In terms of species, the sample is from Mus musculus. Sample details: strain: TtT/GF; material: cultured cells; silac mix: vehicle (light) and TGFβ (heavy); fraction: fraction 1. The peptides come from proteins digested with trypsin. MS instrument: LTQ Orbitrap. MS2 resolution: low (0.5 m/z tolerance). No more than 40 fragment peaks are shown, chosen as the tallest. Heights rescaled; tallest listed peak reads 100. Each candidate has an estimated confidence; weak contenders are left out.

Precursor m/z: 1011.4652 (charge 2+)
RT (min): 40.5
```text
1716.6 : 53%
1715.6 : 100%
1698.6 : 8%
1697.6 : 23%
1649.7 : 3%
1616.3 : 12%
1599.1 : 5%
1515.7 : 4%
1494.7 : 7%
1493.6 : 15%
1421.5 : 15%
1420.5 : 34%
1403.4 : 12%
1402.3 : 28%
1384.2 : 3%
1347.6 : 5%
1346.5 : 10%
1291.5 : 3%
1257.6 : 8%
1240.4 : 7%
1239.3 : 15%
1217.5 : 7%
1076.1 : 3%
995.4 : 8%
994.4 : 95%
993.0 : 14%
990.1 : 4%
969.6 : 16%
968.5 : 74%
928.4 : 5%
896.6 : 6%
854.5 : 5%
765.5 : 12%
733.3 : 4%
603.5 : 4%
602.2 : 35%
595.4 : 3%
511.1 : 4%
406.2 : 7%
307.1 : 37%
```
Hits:
* EAGDGVFEC[Carbamidomethyl]EYYPVVPGK[Label:13C(6)] 0.99
Mods: carbamidomethylation on C9 and a heavy SILAC label on K18
Calculated mass: 2020.9184 Da
Matched intensity: 65%
Backbone bonds with an ion: 9 of 17
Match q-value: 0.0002
Organism: Mus musculus
Neutral mass: 2020.916 Da
Residues whose order the peaks leave open: E1-D4, G5-V6, C9-E10, P13-V14, P16-K18
What each peak is: 1715.6: b15, 1716.6: b15 13C, 307.1: y3, 602.2: y6, 1420.5: b12, 1402.3: b12-H2O, 1697.6: b15-H2O, 1493.6: y12, 1421.5: b12 13C, 1239.3: b11-H2O, 1616.3: b14, 1403.4: b12-H2O 13C, 765.5: y7, 1346.5: y11, 1698.6: b15-H2O 13C, 1257.6: b11, 1240.4: b11-H2O 13C, 406.2: y4, 1494.7: y12 13C, 1217.5: y10, 1347.6: y11 13C, 928.4: y8, 511.1: b6-H2O, 1649.7: y14